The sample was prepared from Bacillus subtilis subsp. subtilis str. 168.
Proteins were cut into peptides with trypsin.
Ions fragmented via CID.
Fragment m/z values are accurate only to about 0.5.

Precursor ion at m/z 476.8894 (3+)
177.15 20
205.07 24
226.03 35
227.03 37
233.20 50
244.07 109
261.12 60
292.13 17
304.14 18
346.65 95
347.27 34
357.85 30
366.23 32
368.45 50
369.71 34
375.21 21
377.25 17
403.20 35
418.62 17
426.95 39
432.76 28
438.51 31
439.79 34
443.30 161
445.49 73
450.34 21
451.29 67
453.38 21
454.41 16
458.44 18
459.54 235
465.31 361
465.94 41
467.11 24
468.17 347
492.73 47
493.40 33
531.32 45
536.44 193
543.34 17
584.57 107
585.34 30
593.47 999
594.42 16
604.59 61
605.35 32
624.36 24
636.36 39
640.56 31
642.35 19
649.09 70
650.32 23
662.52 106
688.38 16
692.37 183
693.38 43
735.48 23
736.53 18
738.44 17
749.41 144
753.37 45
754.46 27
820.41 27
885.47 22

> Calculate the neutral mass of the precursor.
1427.646 Da. Working: subtract the proton mass 1.00728 from the m/z, then multiply by 3.

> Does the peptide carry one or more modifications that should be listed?
Modifications to report: none.

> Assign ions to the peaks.
| m/z | ion |
|---|---|
| 738.44 | y5 |
| 369.71 | y5^2 |
| 885.47 | y6 +F |
| 443.30 | y6^2 |
| 492.73 | y7^2 +V |
| 536.44 | y8^2 +S |
| 593.47 | y9^2 +N |
| 244.07 | b2 +DQ |
| 346.65 | b6^2 |
| 584.57 | y9-18^2 |
| 226.03 | b2-18 |
| 227.03 | b2-17 |

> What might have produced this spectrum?
DQNSVFYHYQK, 99%

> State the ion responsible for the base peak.
The signal at m/z 593.47 is annotated y9^2: the last 9 residues (NSVFYHYQK), charge 2+.

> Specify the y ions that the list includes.
y5, y6, y7, y8 and y9.